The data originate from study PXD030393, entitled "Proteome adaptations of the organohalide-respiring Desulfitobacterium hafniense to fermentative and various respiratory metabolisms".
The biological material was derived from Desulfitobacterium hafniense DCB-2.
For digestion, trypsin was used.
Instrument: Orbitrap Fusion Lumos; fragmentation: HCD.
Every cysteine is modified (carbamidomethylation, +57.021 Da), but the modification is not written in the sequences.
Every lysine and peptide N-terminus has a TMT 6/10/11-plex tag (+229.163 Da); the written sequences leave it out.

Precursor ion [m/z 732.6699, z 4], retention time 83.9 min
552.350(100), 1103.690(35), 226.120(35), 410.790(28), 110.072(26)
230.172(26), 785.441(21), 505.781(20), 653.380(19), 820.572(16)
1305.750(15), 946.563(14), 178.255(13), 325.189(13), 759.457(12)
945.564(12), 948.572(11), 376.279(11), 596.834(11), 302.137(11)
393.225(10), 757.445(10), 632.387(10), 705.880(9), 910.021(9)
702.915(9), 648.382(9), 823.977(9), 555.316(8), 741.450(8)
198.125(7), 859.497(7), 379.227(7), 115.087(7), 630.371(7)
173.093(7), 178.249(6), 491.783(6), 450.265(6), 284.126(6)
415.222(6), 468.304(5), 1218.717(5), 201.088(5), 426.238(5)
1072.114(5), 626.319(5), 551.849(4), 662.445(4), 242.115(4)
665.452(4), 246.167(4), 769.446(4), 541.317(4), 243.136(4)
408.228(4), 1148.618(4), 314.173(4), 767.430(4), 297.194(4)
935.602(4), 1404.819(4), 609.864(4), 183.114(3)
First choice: LTTSH[Oxidation]PQVTAELVSDPADSKK
How sure: doubtful, 25%
Not ruled out: something unlisted [leaning, 75%]
Measured neutral mass: 2926.650 Da
Matched peaks: 110.07 -> immonium H; 173.09 -> int. TA; 198.13 -> int. PQ-CO; 201.09 -> int. AE; 226.12 -> int. PQ; 230.17 -> whole tag; 243.14 -> int. EL; 284.13 -> int. DPA; 302.14 -> int. TAE; 314.17 -> int. AEL; 325.19 -> int. PQV; 376.28 -> y1; 393.23 -> b5²⁺; 410.79 -> y3²⁺; 415.22 -> int. TAEL; 426.24 -> int. PQVT; 468.30 -> y4²⁺; 505.78 -> b7²⁺; 552.35 -> y6²⁺; 555.32 -> b8²⁺; 596.83 -> b9-H2O²⁺; 609.86 -> y7²⁺; 626.32 -> int. PQVTAE; 632.39 -> b4; 653.38 -> y8²⁺; 702.92 -> y9²⁺; 705.88 -> b11²⁺; 757.45 -> a5; 759.46 -> y10²⁺; 767.43 -> b5-H2O; 785.44 -> b5; 820.57 -> y3; 823.98 -> y11²⁺; 859.50 -> y12²⁺; 910.02 -> y13²⁺; 935.60 -> y4; 1072.11 -> y16²⁺; 1103.69 -> y6; 1218.72 -> y7; 1305.75 -> y8; 1404.82 -> y9